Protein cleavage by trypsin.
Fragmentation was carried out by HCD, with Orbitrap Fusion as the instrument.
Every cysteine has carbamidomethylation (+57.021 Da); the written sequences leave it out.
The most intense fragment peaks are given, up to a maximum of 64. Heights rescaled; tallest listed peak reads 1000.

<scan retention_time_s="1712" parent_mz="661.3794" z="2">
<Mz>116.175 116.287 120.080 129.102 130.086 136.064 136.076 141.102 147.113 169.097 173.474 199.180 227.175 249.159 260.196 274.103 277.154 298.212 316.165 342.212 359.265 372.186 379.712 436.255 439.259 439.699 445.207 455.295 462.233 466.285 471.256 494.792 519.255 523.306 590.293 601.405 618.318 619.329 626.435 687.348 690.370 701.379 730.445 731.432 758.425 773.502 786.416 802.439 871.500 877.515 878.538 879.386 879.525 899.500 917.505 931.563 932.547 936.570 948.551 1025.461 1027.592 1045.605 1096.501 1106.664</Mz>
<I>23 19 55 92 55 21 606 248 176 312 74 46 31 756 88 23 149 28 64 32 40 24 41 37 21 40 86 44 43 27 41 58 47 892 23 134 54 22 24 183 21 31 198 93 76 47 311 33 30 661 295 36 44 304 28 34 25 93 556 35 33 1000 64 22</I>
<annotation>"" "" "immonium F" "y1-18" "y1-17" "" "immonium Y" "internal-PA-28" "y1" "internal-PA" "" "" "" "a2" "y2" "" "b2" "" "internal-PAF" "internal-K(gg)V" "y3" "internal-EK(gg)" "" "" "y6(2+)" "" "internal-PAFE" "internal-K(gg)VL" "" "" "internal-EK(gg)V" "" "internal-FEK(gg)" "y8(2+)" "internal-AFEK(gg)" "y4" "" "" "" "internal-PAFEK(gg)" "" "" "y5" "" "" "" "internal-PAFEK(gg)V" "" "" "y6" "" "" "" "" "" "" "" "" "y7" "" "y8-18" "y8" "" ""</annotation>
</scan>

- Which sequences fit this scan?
  YLPAFEK(gg)VLK (very high)

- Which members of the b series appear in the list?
  b2.

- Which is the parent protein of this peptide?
  Glutathione S-transferase A1 (Gsta1, P13745), residues 132 to 141; the same sequence is also encoded elsewhere (other genes: 3).

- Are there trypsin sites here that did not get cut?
  Missed sites: 0.

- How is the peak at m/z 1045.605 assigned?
  The ion y8 accounts for m/z 1045.605: the last 8 residues (PAFEKVLK), charge 1+.